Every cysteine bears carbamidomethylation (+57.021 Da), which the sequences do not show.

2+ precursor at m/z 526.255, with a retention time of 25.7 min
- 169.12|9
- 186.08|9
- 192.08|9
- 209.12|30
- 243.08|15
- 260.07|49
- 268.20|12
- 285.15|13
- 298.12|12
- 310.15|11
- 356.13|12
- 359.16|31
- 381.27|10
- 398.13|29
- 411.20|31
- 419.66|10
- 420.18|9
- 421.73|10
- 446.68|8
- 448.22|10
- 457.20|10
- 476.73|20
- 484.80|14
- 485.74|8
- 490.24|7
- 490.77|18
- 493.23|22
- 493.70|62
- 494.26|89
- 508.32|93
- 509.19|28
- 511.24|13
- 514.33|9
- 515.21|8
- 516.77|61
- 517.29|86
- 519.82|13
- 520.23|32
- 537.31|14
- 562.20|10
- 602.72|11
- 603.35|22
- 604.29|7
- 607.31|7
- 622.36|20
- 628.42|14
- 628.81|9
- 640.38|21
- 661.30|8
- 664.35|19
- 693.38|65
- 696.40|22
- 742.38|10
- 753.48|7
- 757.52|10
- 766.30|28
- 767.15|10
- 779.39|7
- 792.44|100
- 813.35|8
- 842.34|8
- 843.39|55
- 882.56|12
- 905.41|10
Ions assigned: y4 at 448.22, y5^2 at 268.20, y6 at 622.36, y7 at 693.38, y8 at 792.44, y9^2 at 476.73, b2 at 260.07, b3 at 359.16, b9 at 905.41, p-H2O^2 at 516.77
Candidate peptides:
* VCVASSVSDK: 0.99
Chemical formula: C42H74N12O17S | Theoretical neutral mass: 1050.5016 Da | Bonds covered: 7 of 9 | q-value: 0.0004 | Protein: Fructose-bisphosphatase (AB1Y20_008205, A0AB34IUS8) | Position in protein: 119-128 | Order not shown by the fragments: V7-D9

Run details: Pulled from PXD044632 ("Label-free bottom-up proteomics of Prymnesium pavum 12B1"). The origin of the sample is Prymnesium parvum. The protease here was trypsin. The peptide ions were fragmented by CID; the mass spectrometer was Orbitrap Fusion. Fragment tolerance: 0.5 m/z.